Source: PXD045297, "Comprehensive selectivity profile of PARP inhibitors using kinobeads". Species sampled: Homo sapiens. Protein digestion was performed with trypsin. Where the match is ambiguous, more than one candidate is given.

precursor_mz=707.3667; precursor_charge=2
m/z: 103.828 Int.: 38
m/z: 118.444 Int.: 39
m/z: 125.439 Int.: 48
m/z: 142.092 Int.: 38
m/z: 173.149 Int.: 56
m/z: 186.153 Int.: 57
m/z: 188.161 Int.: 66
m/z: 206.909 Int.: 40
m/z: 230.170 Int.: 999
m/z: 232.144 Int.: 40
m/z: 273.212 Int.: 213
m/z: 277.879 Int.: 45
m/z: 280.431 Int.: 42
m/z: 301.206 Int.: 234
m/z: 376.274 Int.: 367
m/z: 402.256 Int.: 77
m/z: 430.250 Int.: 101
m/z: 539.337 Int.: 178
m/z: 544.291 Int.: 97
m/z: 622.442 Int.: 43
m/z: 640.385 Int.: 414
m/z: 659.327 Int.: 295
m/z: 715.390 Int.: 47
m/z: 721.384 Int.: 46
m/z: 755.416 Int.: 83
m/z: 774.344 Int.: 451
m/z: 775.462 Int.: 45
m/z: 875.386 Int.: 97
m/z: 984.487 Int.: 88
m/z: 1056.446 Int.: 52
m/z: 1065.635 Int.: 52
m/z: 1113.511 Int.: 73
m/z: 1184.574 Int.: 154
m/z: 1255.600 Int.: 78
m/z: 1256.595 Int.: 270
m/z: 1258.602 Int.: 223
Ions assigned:
376.27 y1
539.34 y2
640.39 y3
755.42 y4
984.49 y6
1113.51 y7
301.21 b1
430.25 b2
544.29 b3
659.33 b4
774.34 b5
875.39 b6
273.21 a1
402.26 a2
230.17 tag ion
Suggested sequence: [+229.1629]-AENDDTYK[+229.1629], 99%
Modified residues: a TMT 6/10/11-plex tag on the N-terminus and a TMT 6/10/11-plex tag on K8; Calculated mass: 1412.7189 Da; Precursor error: -0.1 ppm; Intensity explained: 71%; Protein's organism: Homo sapiens; Precursor neutral mass: 1412.719 Da; Order taken from the database: none